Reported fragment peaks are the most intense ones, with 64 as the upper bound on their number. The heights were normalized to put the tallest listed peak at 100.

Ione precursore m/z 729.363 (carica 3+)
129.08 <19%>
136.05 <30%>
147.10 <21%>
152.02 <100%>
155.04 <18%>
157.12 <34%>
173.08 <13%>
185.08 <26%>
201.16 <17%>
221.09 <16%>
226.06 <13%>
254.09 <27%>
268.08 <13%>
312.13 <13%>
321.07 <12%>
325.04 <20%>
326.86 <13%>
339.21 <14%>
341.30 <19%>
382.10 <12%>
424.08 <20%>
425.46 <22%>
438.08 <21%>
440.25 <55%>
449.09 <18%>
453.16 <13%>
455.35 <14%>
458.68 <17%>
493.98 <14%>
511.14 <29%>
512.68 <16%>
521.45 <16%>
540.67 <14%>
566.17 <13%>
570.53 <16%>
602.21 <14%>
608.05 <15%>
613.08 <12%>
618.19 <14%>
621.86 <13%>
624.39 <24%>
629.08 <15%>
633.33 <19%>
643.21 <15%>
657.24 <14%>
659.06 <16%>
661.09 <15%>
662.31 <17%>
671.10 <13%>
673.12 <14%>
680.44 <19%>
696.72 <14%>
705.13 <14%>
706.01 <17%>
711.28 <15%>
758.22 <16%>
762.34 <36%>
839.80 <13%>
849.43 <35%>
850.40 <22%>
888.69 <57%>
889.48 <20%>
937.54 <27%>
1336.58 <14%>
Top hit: GAPSPGVLGPHAS(+79.97)EPQLAPPAR
Reliability: 99%
Intensity explained: 31%
Bonds covered: 8 of 21
Protein's organism: Mus musculus
Observed mass: 2185.067 Da
What each peak is:
- b2, 129.08
- y1-H2O, 157.12
- b3, 226.06
- y8 2+, 425.46
- y4, 440.25
- b12 2+, 521.45
- b7, 566.17
- y6, 624.39
- prec-H3PO4 3+, 696.72
- y15-H3PO4 2+, 762.34
- y8, 849.43
- y8 13C, 850.40
- y18-H3PO4 2+ or y17 2+, 888.69
- y18 2+, 937.54
- y12-NH3 or b15-H3PO4, 1336.58

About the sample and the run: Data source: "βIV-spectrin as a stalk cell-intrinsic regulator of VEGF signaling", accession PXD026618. The biological material was derived from Mus musculus. The sample: material: endothelial cells; extract: phosphopeptide enrichment, Fe-NTA. The instrument in this experiment was Orbitrap Fusion Lumos. Fragments were measured at unit resolution, so match them within 0.5 m/z.